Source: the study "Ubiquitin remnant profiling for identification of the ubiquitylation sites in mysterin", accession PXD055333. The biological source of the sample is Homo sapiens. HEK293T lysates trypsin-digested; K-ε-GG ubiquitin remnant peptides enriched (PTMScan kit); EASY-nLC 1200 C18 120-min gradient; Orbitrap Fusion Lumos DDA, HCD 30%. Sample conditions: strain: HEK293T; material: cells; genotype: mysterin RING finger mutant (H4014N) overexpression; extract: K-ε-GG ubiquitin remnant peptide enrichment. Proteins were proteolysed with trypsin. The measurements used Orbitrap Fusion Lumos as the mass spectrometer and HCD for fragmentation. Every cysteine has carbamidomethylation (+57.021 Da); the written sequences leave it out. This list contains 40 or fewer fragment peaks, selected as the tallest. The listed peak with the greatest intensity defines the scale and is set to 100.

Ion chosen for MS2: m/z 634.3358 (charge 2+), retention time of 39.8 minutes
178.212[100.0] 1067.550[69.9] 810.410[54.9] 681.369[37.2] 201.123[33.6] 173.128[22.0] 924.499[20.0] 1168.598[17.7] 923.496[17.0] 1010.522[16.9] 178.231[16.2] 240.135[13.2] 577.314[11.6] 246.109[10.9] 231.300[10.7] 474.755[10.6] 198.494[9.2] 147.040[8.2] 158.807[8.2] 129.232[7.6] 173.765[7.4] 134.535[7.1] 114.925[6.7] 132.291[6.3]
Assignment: VTGSLETK(gg)YR - confident, 99%
Intensity explained: 56%
Cleavages seen: 6 of 9
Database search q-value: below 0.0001
Protein match: Non-selective voltage-gated ion channel VDAC1 (VDAC1, P21796)
Protein positions: 54-63
Protein's organism: Homo sapiens
Observed mass: 1266.657 Da
Order not fixed by the main ion series: T7-R10
Explained peaks:
- y8, 1067.550
- y5, 810.410
- y4, 681.369
- b2, 201.123
- a2, 173.128
- y9, 1168.598
- y6, 923.496
- y7, 1010.522
- b3-H2O, 240.135
- internal TGS, 246.109